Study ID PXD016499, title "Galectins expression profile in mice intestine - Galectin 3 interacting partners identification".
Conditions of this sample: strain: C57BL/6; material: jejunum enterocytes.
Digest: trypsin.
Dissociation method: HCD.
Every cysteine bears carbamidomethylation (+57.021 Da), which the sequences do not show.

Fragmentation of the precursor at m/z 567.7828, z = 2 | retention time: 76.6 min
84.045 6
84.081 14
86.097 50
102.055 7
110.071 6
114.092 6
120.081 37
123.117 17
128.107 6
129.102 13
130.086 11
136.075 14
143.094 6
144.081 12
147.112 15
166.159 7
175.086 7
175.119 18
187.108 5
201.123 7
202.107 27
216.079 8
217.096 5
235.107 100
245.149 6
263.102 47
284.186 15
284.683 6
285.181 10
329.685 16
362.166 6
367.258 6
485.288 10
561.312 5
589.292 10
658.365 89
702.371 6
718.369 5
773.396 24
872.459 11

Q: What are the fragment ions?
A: y1 (175.119), y4 (561.312), y5 (658.365), y5(2+) (329.685), y6 (773.396), y7 (872.459), b2 (263.102), b3 (362.166), a2 (235.107), int TV (201.123), immonium F (120.081)

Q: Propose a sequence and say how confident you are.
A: DFVDPWTVR - confident, 99%

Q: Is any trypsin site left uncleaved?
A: No site was missed.

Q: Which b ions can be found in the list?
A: b2 and b3.